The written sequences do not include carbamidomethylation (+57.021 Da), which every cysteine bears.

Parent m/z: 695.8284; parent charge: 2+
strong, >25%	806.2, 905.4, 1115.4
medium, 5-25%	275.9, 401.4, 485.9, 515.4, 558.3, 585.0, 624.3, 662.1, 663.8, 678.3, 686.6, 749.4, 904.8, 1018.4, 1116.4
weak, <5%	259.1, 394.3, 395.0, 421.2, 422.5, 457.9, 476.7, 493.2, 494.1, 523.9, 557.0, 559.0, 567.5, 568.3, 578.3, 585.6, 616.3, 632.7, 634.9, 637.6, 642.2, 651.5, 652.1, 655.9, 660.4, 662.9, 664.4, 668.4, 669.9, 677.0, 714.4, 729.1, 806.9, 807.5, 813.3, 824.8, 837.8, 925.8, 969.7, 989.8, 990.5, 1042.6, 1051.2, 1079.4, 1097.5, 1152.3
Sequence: M[Oxidation]QPIVGSM[Oxidation]NPER
ID confidence: confident, 99%
Modified residues: oxidation on M1 and oxidation on M8
Chemical formula: C56H95N17O20S2
Theoretical neutral mass: 1389.6381 Da
Precursor mass error: +3.0 ppm
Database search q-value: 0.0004
Species: Trichococcus patagoniensis
Precursor neutral mass: 1389.642 Da
Order taken from the database: M1-Q2, M8-N9, P10-R12
Marked peaks: y10 at 1115.4; y7 at 806.2; y8 at 905.4; b5 at 585.0; y10 isotope at 1116.4; prec-H2O 2+ at 686.6; b2 at 275.9; b4 at 485.9; y10 2+ at 558.3; y3 at 401.4; y6 at 749.4; y5 at 662.1; y9 at 1018.4; b6-H2O at 624.3; b6 at 642.2; a5 at 557.0

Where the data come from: Source organism: Trichococcus patagoniensis. Recorded for this sample: strain: DSM 18806T; material: cells; treatment: growth at 30 °C; extract: French press lysate, in-gel tryptic digest; fraction: gel slice c. Digestion enzyme: trypsin. For these measurements the instrument was LTQ Orbitrap and fragmentation was done by CID. Fragments were measured at unit resolution, so match them within 0.5 m/z.